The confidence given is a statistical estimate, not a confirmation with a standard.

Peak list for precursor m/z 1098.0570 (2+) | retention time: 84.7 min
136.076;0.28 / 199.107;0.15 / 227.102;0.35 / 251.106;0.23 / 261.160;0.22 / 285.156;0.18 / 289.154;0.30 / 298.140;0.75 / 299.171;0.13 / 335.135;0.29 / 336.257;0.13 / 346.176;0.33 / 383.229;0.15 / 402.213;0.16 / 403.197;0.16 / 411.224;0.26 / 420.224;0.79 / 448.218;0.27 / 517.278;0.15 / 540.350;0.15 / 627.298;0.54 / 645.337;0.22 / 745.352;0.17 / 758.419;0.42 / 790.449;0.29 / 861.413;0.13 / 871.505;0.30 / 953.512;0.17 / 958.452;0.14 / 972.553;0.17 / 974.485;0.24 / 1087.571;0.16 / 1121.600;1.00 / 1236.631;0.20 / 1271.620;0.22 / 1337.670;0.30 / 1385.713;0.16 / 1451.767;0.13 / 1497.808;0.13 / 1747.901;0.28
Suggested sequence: GLGGYPEAITDPAYKGQILTM
Reliability: very likely, 90%
Mods: none | Chemical formula: C99H155N23O31S | Theoretical neutral mass: 2194.0980 Da | Precursor error: +0.7 ppm | Share of listed intensity explained: 61% | Bonds covered: 9 of 20 | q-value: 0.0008 | From protein: Carbamoyl-phosphate synthase [ammonia], mitochondrial (CPS1, P31327) | Protein positions: 76-96 | Protein's organism: Homo sapiens | Measured neutral mass: 2194.099 Da
Matched peaks: y_2 251.106 | y_7 790.449 | y_8 953.512 | y_10 1121.600 | y_11 1236.631 | y_12 1337.670 | y_16 1747.901 | b_4 285.156 | b_5 448.218 | b_8 745.352 | y_3-H2O 346.176 | a_5 420.224 | internal-PEA 298.140 | internal-GQI 299.171 | internal-PEAI 411.224 | internal-PAYKG 517.278 | internal-PEAITD 627.298 | internal-PAYKGQ 645.337 | Imm-Y 136.076

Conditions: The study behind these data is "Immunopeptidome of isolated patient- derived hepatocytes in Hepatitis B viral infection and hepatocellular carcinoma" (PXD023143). Species: Homo sapiens. Sample conditions: extract: HLA-I bound peptides (immunoprecipitation). These are peptides measured without any protease digest. Spectra were recorded on Orbitrap Fusion Lumos using HCD fragmentation.